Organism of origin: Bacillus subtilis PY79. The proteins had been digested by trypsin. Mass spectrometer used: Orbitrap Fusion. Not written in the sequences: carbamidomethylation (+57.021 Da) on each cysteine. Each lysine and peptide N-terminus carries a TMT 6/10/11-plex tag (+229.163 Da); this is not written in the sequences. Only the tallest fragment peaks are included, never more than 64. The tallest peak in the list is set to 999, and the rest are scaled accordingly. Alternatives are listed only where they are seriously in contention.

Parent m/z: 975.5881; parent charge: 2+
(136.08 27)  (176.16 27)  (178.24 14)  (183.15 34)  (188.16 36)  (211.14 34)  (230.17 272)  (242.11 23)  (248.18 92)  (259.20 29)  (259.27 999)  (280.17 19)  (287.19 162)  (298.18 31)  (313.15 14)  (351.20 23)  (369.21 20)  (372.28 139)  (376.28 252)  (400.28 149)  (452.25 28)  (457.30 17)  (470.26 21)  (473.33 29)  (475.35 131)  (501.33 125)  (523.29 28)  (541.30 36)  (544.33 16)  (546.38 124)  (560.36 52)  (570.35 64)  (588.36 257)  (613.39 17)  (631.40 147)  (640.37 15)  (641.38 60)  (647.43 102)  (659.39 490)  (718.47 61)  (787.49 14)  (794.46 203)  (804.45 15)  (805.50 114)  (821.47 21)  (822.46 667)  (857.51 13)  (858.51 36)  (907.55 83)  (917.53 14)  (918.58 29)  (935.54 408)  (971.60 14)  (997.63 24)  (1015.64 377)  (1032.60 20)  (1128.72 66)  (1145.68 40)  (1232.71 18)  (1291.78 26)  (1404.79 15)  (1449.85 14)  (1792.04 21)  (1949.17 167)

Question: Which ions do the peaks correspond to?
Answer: 136.08 immonium Y; 183.15 LP-CO internal; 211.14 LP internal; 230.17 tag ion; 259.20 a1; 280.17 PLS-H2O internal; 287.19 b1; 298.18 PLS internal; 369.21 PLSA internal; 372.28 a2; 376.28 y1; 400.28 b2; 470.26 PLSAT internal; 473.33 a3; 475.35 y2; 501.33 b3; 541.30 PLSATA internal; 546.38 y3; 560.36 a4; 570.35 b4-H2O; 588.36 b4; 631.40 a5; 641.38 b5-H2O; 647.43 y4; 659.39 b5; 718.47 y5; 787.49 y6-H2O; 794.46 a6; 804.45 b6-H2O; 805.50 y6; 822.46 b6; 907.55 a7; 917.53 b7-H2O; 918.58 y7; 935.54 b7; 997.63 y8-H2O; 1015.64 y8; 1032.60 b8; 1128.72 y9; 1145.68 b9; 1232.71 b10; 1291.78 y10; 1404.79 b12; 1449.85 y12

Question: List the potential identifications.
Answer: GITSAYLPLSATAVK (prob. 99%)

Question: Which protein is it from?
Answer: Uncharacterized aminotransferase YhxA (yhxA, P33189), residues 284 to 298.

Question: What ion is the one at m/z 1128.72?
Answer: At m/z 1128.72 the ion is y9, which denotes the last 9 residues (LPLSATAVK), charge 1+.